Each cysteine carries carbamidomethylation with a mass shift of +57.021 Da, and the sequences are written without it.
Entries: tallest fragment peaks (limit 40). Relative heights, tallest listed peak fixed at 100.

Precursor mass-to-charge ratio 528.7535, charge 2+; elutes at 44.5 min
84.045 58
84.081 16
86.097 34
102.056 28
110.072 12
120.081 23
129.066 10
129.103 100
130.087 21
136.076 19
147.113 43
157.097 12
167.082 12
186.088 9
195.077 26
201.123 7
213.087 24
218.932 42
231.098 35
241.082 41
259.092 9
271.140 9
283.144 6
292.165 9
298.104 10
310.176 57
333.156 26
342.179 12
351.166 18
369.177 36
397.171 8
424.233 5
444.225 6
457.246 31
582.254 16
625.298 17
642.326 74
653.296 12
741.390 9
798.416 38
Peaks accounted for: y1 at 147.113, y2 at 310.176, y3 at 457.246, y5 at 642.326, y6 at 741.390, y7 at 798.416, b2 at 259.092, y1-H2O at 129.103, y1-NH3 at 130.087, y2-H2O at 292.165, y5-NH3 at 625.298, b2-H2O at 241.082, b3-H2O at 298.104, b4-H2O at 397.171, b6-H2O at 582.254, a1 at 102.056, a2 at 231.098, int GV at 157.097, int NA at 186.088, int GVN at 271.140, int NAF at 333.156, int GVNA at 342.179, Imm-E-H2O at 84.045, Imm-K-NH3 at 84.081, Imm-F at 120.081, Imm-Y at 136.076
First choice: EEGVNAFYK (confidence 0.99)
PTMs: none | Monoisotopic mass: 1055.4924 Da | Precursor mass error: +0.1 ppm | Intensity explained: 74% | Cleavages seen: 6 of 8 | Protein: Phosphate carrier protein, mitochondrial (Mpcp2, Q9XZE4) | Residues: 207-215 | Organism: Drosophila melanogaster | Observed mass: 1055.492 Da

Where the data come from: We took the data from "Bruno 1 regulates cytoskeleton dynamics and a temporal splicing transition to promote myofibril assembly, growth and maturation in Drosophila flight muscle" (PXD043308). Species: Drosophila melanogaster. Conditions of this sample: material: flight muscle. Enzyme: trypsin. Fragmentation: HCD; instrument: Q Exactive HF.